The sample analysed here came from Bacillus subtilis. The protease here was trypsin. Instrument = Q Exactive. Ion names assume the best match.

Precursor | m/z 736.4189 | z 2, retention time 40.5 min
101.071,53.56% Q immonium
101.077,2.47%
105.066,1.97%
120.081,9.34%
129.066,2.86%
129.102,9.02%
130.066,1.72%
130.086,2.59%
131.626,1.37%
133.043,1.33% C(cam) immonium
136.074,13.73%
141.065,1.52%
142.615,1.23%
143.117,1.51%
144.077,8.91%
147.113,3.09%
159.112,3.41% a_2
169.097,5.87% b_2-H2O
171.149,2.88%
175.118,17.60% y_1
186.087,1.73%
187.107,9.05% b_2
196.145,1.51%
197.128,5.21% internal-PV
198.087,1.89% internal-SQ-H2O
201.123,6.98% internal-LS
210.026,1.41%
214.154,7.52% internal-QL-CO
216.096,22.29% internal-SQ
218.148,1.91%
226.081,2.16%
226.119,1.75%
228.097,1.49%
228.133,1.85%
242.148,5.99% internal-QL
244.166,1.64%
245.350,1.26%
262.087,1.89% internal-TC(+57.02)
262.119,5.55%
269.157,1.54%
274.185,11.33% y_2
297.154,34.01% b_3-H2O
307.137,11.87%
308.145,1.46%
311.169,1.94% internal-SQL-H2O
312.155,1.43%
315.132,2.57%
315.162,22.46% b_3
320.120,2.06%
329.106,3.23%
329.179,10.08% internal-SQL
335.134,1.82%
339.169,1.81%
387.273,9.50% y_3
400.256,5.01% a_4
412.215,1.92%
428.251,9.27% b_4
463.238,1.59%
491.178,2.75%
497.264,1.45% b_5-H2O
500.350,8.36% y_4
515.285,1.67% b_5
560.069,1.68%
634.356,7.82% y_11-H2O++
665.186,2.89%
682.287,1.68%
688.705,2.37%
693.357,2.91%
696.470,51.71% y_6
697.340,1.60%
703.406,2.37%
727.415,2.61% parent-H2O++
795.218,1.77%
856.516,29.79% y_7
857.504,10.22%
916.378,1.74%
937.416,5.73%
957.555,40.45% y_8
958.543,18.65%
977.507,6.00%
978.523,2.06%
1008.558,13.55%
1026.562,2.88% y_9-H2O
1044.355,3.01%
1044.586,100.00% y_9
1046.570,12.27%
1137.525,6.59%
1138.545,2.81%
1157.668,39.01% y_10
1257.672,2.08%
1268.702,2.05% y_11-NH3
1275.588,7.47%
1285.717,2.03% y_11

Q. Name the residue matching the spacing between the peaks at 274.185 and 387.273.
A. The match is leucine or isoleucine (L/I): gap 113.088, residue mass 113.084.

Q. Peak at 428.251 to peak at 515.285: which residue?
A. Peak-to-peak difference 87.034; matches serine (S), residue mass 87.032.

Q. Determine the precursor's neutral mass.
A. 1470.823 Da, which is the difference m/z − 1.00728 multiplied by 2.

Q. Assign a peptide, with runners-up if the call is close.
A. VSQLSTC(+57.02)PVLIVR
Match confidence: almost certain

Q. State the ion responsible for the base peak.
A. That's y_9 at m/z 1044.586, in other words the last 9 residues (STCPVLIVR), charge 1+.

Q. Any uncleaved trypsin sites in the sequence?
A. The peptide contains none.

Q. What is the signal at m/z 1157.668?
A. m/z 1157.668 is identified as y_10, representing the last 10 residues (LSTCPVLIVR), charge 1+.

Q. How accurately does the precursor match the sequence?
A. The theoretical m/z is 736.4187, which gives an error of +0.3 ppm.